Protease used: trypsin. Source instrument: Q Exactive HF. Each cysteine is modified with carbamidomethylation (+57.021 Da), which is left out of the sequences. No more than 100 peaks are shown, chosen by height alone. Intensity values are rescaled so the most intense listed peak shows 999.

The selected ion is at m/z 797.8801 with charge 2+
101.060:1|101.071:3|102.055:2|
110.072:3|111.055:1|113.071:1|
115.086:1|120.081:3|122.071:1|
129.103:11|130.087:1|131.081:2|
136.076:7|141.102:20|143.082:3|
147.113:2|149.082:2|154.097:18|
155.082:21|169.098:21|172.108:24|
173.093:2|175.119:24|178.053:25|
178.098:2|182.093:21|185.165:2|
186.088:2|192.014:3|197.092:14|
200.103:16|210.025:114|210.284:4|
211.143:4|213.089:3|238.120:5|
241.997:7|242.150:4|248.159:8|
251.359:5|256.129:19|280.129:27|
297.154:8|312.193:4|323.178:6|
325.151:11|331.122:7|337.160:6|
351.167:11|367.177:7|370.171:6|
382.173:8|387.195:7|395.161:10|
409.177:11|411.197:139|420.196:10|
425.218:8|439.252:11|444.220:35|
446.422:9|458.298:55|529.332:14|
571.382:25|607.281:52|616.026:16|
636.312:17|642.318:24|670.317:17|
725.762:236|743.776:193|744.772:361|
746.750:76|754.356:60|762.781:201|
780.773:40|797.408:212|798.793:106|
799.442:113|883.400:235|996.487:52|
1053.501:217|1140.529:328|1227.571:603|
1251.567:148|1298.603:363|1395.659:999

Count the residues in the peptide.
The peptide is 15 residues long.

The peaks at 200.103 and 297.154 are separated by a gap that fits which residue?
That is a gap of 97.051, so it matches proline (P) (residue mass 97.053).

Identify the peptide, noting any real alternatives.
QAPASSGIEFYGPN[+0.9840]R
Certainty: highly likely

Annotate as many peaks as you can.
175.119: y1 | 387.195: y3 | 444.220: y4 | 607.281: y5 | 754.356: y6 | 883.400: y7 | 996.487: y8 | 1053.501: y9 | 1140.529: y10 | 1227.571: y11 | 1298.603: y12 | 1395.659: y13 | 200.103: b2 | 297.154: b3 | 370.171: y3-NH3 | 182.093: b2-H2O | 280.129: b3-NH3 | 351.167: b4-NH3 | 101.071: a1 | 172.108: a2 | 141.102: int AP-CO | 155.082: int GP | 169.098: int AP | 213.089: int PN[+0.9840] | 238.120: int PAS-H2O | 256.129: int PAS | 102.055: Imm-E | 120.081: Imm-F | 136.076: Imm-Y

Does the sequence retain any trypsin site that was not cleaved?
None present.

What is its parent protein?
Chlorophyll a-b binding protein, chloroplastic (LhcII-1.3, Q93WL4), residues 31 to 45.